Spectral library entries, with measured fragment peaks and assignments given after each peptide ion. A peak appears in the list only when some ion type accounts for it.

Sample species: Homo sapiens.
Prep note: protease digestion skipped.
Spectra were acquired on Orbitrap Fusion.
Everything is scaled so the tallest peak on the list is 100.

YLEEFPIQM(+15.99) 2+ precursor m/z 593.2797
504.249/100 = y4
682.307/70 = b5
166.053/36 = y1
1020.502/34 = b8
136.076/28 = imm(Y)
249.160/26 = a2
294.112/24 = y2
892.444/24 = b7
1185.546/21 = p
277.086/20 = y2-17
276.102/19 = y2-18
651.317/17 = y5
654.313/17 = a5
535.242/16 = b4
277.155/15 = b2
86.096/13 = imm(L/I)
406.197/10 = b3
779.361/9 = b6
339.203/9 = PIQ internal
487.222/8 = y4-17
183.149/8 = PI-28 internal
909.401/7 = y7
664.296/6 = b5-18
120.081/5 = imm(F)
243.134/5 = LE internal
259.092/5 = EE internal
211.144/5 = PI internal
Confidence: very strong, 99%

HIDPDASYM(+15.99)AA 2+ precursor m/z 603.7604
1046.431/100 = b9
1117.466/69 = b10
649.300/49 = b6
899.393/42 = b8
736.329/27 = b7
136.076/23 = imm(Y)
718.319/22 = b7-18
110.072/12 = imm(H)
86.096/10 = imm(L/I)
571.760/10 = p-64(2+)
161.092/10 = y2
881.390/9 = b8-18
366.177/9 = b3
594.755/8 = p-18(2+)
251.151/8 = b2
308.128/7 = y3
348.168/6 = b3-18
223.155/6 = a2
558.223/6 = y5
578.262/5 = b5
219.081/5 = M(+15.99)A internal
450.206/5 = b8(2+)
Confidence: very strong, 99%

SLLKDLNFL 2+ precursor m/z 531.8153
1062.621/100 = p
931.526/95 = b8
120.081/91 = imm(F)
784.457/90 = b7
862.504/66 = y7
173.129/63 = a2
86.097/47 = imm(L/I)
201.124/36 = b2
845.475/32 = y7-17
132.102/26 = y1
279.171/24 = y2
749.420/21 = y6
670.414/18 = b6
903.533/16 = a8
522.809/12 = p-18(2+)
914.500/11 = b8-17
84.081/11 = imm(K-17)
767.431/8 = b7-17
732.396/8 = y6-17
557.330/8 = b5
731.409/8 = y6-18
357.214/7 = LKD internal
87.055/7 = imm(N)
314.208/6 = b3
539.321/6 = b5-18
242.187/5 = LK internal
471.257/4 = KDLN internal
343.162/3 = DLN internal
Confidence: very strong, 99%

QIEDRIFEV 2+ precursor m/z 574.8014
1148.593/100 = p
907.451/23 = y7
1014.487/15 = b8-17
1031.509/13 = b8
885.447/13 = b7-17
625.295/9 = b5-17
738.377/9 = b6-17
1013.504/8 = b8-18
86.096/6 = imm(L/I)
120.080/6 = imm(F)
229.118/5 = y2-18
214.155/4 = a2
902.472/4 = b7
778.409/4 = y6
118.086/3 = y1
Confidence: very strong, 99%